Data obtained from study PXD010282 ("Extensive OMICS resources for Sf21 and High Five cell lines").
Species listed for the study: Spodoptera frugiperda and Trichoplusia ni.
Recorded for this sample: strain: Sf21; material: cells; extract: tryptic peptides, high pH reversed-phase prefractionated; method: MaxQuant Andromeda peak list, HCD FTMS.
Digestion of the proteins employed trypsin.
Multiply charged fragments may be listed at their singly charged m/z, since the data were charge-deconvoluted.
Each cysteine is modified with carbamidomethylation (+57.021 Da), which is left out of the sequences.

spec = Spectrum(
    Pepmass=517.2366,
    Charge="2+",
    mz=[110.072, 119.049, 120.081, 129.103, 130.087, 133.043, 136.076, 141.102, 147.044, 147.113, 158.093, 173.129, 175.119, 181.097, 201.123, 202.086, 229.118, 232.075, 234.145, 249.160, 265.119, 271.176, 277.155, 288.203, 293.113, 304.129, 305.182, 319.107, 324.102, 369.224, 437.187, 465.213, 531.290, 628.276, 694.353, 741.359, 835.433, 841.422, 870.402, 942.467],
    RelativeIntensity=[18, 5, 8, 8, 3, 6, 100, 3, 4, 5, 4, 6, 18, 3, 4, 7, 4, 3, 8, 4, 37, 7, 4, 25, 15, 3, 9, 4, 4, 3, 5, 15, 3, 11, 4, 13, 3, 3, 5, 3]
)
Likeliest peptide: YELYCASK (secure)
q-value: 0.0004
Precursor neutral mass: 1032.459 Da
Order not fixed by the main ion series: none
Peak identities:
  147.113 y1
  234.145 y2
  305.182 y3
  465.213 y4
  628.276 y5
  741.359 y6
  870.402 y7
  293.113 b2
  129.103 y1-H2O
  130.087 y1-NH3
  265.119 a2
  232.075 CA internal
  249.160 LY-CO internal
  277.155 LY internal
  319.107 CAS internal
  324.102 YC internal
  437.187 LYC internal
  133.043 C(cam) immonium
  136.076 Y immonium